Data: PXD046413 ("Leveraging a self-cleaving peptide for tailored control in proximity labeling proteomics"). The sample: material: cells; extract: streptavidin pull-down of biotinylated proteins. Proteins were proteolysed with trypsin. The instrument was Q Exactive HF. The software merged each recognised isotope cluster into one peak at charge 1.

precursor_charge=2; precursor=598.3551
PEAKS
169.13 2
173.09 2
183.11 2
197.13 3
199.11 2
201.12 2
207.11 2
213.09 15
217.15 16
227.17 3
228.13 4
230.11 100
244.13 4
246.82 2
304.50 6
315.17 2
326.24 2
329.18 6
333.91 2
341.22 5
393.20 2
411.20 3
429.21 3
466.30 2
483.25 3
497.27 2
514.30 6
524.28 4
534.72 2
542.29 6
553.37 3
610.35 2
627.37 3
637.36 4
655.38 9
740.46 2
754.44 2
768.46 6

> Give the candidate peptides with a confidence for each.
SGVAGGILLVVPN (99%)

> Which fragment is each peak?
169.13  internal VP-CO
197.13  internal VP
213.09  y2-NH3
227.17  internal IL
228.13  internal GVA
230.11  y2
244.13  b3
315.17  b4
326.24  internal LLV
329.18  y3
341.22  internal GGIL
411.20  b6-H2O
429.21  b6
514.30  a7
524.28  b7-H2O
542.29  b7
637.36  b8-H2O
655.38  b8
768.46  b9

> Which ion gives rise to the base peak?
m/z 230.11 = y2; the last 2 residues (PN), charge 1+.

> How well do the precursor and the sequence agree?
We calculate m/z 598.3559, so the error is -1.3 ppm.

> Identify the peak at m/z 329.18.
You are looking at y3 at m/z 329.18, which corresponds to the last 3 residues (VPN), charge 1+.